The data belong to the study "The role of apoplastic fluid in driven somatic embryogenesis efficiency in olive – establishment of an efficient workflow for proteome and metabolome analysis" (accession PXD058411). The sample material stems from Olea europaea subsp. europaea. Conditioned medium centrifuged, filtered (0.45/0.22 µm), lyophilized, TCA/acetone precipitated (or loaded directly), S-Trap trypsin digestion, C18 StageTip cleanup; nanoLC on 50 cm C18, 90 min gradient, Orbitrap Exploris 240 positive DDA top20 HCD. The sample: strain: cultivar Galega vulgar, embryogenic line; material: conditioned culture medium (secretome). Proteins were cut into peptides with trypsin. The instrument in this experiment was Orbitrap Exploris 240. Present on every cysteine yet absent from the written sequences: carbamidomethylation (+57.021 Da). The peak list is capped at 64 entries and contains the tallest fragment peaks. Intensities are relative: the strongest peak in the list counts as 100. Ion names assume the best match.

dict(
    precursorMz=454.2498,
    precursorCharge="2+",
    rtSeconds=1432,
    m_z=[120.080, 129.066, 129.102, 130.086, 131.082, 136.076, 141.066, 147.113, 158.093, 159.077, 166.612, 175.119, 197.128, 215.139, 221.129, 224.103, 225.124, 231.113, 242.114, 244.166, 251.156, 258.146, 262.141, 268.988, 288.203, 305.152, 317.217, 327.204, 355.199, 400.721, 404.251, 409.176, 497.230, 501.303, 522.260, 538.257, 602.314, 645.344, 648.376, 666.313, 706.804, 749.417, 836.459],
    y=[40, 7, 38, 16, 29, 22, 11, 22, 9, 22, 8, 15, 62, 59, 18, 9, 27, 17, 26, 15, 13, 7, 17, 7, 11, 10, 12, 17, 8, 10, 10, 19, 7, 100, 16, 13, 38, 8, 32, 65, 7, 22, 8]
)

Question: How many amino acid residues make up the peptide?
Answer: 9 residues.

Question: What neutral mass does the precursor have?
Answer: It is 906.485 Da, since (m/z − 1.00728) × 2 gives that value.

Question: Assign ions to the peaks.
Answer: 120.080 [Imm-F], 129.102 [y1-18], 130.086 [y1-17], 131.082 [a2], 141.066 [b2-18], 147.113 [y1], 159.077 [b2], 242.114 [b3-18], 251.156 [y5^2], 258.146 [internal-SGI], 317.217 [y3], 355.199 [internal-PSGI], 404.251 [y4], 501.303 [y5], 648.376 [y6], 749.417 [y7], 836.459 [y8]

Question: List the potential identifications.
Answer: ASTFPSGIK
Confidence: 99%

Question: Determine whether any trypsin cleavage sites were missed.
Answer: No missed cleavages.

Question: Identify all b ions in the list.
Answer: b2.

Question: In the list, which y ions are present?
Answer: y1, y3, y4, y5, y6, y7 and y8.

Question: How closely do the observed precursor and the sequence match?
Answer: Error +4.4 ppm vs. calculated m/z 454.2478.